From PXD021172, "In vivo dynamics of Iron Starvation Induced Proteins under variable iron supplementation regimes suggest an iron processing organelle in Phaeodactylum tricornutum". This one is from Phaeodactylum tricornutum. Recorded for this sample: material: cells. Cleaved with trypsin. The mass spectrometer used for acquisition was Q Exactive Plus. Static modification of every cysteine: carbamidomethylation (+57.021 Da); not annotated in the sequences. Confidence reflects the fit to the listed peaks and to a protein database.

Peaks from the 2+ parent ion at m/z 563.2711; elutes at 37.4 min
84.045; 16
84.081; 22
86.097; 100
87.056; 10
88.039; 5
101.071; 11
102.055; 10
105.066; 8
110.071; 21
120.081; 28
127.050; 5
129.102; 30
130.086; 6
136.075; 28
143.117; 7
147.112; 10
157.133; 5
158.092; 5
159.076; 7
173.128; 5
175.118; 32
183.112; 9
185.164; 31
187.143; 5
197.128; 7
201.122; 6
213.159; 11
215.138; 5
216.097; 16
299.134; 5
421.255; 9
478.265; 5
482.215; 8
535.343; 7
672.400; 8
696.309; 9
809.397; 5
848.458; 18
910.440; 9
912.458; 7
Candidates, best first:
1. SQTIVDFCR (firm, 99%)
Mods: only the fixed ones
Molecular formula: C47H76N14O16S
Theoretical neutral mass: 1124.5284 Da
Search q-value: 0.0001
Source protein: WW domain-containing protein (PHATRDRAFT_47010, B7G255)
Protein positions: 462-470
Order taken from the database: S1-Q2, V5-D6, F7-C8
Peak labels:
84.045; 16 [imm(Q-NH3)]
84.081; 22 [?]
86.097; 100 [imm(L/I)]
87.056; 10 [?]
88.039; 5 [imm(D)]
101.071; 11 [imm(Q)]
102.055; 10 [?]
105.066; 8 [?]
110.071; 21 [?]
120.081; 28 [imm(F)]
127.050; 5 [?]
129.102; 30 [?]
130.086; 6 [?]
136.075; 28 [?]
143.117; 7 [?]
147.112; 10 [?]
157.133; 5 [?]
158.092; 5 [y1-NH3]
159.076; 7 [?]
173.128; 5 [?]
175.118; 32 [y1]
183.112; 9 [?]
185.164; 31 [?]
187.143; 5 [?]
197.128; 7 [?]
201.122; 6 [?]
213.159; 11 [?]
215.138; 5 [?]
216.097; 16 [b2]
299.134; 5 [b3-H2O]
421.255; 9 [?]
478.265; 5 [?]
482.215; 8 [y3]
535.343; 7 [?]
672.400; 8 [?]
696.309; 9 [y5]
809.397; 5 [y6]
848.458; 18 [?]
910.440; 9 [y7]
912.458; 7 [?]